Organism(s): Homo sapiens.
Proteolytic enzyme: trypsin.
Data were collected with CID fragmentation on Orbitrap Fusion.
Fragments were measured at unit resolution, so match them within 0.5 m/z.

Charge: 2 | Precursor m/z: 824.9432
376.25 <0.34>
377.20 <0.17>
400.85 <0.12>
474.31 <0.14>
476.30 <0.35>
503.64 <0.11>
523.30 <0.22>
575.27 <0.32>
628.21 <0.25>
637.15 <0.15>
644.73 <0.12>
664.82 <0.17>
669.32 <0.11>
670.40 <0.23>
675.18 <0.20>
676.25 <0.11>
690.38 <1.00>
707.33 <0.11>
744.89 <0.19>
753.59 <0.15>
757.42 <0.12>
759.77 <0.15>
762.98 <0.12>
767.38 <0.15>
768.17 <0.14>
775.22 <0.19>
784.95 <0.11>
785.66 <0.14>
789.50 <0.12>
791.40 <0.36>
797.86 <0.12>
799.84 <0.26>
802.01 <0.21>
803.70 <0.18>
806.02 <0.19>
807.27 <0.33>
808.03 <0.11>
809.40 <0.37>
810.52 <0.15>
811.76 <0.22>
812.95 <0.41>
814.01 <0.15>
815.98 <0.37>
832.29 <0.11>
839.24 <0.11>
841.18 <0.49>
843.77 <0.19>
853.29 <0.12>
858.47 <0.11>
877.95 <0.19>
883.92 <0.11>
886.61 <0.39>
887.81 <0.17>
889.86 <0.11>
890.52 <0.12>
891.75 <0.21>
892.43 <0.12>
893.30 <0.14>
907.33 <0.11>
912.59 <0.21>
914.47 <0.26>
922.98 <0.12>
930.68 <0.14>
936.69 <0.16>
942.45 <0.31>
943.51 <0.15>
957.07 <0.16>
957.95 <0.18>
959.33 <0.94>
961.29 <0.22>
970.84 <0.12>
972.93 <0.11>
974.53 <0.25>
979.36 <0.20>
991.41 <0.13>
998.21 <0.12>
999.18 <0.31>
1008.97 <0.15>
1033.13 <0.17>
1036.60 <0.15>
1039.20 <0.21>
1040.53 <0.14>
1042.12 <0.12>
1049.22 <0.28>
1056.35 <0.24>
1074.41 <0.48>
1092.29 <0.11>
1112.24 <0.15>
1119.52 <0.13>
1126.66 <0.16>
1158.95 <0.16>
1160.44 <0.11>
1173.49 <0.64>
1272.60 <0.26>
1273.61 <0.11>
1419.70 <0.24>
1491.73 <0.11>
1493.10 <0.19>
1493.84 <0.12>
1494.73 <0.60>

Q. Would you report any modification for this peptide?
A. Yes, it bears a TMT 6/10/11-plex tag on the N-terminus, carbamidomethylation on C5 and a TMT 6/10/11-plex tag on K9.

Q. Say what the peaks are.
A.
* 376.25 = y1
* 523.30 = y2
* 670.40 = y3
* 959.33 = y5
* 1074.41 = y6
* 1173.49 = y7
* 1272.60 = y8
* 377.20 = b1
* 476.30 = b2
* 575.27 = b3
* 690.38 = b4
* 979.36 = b6
* 942.45 = y5-NH3
* 815.98 = precursor-H2O++
* 943.51 = y5-NH3 M+1

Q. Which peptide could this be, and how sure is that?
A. (+229.16)-FVVDC(+57.02)EFFK(+229.16)
Chance of being right: 99%
Not ruled out: -

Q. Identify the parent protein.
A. GPI inositol-deacylase (PGAP1, Q75T13), residues 451 to 459.

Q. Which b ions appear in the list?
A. b1, b2, b3, b4 and b6.